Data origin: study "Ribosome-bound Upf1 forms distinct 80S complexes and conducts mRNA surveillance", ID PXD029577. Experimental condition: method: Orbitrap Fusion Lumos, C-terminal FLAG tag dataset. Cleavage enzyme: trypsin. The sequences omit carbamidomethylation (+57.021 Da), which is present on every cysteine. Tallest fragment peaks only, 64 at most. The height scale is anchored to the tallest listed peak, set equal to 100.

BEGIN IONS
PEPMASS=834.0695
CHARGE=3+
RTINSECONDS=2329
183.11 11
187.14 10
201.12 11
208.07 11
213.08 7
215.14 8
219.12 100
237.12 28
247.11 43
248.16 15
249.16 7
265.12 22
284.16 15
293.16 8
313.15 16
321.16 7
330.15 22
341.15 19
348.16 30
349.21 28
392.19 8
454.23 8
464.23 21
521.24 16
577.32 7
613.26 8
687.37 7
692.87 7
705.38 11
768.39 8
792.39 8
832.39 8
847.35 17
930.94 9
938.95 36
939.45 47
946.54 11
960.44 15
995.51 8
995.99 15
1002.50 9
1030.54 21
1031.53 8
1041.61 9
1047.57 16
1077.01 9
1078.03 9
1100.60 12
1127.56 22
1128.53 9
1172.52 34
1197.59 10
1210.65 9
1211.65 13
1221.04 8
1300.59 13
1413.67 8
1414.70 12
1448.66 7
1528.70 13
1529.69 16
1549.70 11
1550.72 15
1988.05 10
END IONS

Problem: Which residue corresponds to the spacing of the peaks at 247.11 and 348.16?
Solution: The spacing comes out at 101.05. That corresponds to threonine (T), residue mass 101.05.

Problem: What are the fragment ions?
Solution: [(248.16, "y2"), (349.21, "y3"), (464.23, "y4"), (577.32, "y5"), (705.38, "y6"), (1030.54, "y9"), (768.39, "y13(2+)"), (938.95, "y16(2+)"), (247.11, "b2"), (348.16, "b3"), (687.37, "y6-H2O"), (183.11, "b2-CH4SO"), (284.16, "b3-CH4SO"), (330.15, "b3-H2O"), (1549.70, "b13-H2O"), (832.39, "b14-NH3(2+)"), (219.12, "a2"), (201.12, "int(VT)"), (213.08, "int(PD)"), (237.12, "int(TY-CO)"), (265.12, "int(TY)"), (454.23, "int(PIDQ)"), (613.26, "int(PDEDR)"), (939.45, "y16(2+) 13C")]

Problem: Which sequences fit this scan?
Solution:
* M(+15.99)VTYLPDEDRYAPIDQIDTTK [99%]

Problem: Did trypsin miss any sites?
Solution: 1 in total, after R10.

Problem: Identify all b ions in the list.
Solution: b2 and b3.

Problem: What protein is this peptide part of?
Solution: Sulfate adenylyltransferase (MET3, P08536), residues 330 to 350.

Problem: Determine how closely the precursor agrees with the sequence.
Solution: Calc. m/z 834.0686, error +1.1 ppm.